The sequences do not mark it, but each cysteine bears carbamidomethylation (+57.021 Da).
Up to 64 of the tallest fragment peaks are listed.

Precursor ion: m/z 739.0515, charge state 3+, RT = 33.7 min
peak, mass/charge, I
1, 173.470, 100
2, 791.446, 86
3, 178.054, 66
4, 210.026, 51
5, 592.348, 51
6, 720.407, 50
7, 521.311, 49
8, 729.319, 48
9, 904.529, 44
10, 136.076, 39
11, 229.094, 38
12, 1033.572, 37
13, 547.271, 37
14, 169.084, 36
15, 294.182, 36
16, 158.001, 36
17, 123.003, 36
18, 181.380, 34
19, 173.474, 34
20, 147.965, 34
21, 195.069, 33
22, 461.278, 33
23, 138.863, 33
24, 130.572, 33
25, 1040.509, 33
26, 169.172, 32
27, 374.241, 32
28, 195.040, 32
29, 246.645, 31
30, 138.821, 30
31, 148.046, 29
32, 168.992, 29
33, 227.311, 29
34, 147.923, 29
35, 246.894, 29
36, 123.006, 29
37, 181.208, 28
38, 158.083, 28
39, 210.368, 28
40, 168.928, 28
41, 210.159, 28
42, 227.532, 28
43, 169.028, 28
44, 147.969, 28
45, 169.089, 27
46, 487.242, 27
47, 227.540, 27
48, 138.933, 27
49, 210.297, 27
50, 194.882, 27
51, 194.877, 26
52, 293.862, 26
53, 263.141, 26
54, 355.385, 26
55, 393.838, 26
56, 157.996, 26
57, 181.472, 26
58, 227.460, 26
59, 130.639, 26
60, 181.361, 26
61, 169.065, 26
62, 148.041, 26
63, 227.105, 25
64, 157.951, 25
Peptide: NNSGQIDPLTAAELAQAFNIK
Estimated confidence: high
Could also be: none
Formula: C96H155N27O33; Mass error: +2.1 ppm; Bond coverage: 10 of 20; Protein's organism: Kuenenia stuttgartiensis; Measured neutral mass: 2214.133 Da
Peak assignments: 791.446 y7, 592.348 y5, 720.407 y6, 521.311 y4, 729.319 b7, 904.529 y8, 229.094 b2, 1033.572 y9, 1040.509 b10, 374.241 y3

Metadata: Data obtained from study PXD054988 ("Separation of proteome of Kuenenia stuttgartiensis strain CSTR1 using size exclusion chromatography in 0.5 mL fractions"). Derived from Candidatus Kuenenia stuttgartensis. Sample conditions: run type: fraction series; strain: CSTR1; material: cell extract; extract: size exclusion fraction F4 (0.5 mL); fraction: F4. Protease: trypsin. Instrument: Orbitrap Fusion; fragmentation: HCD.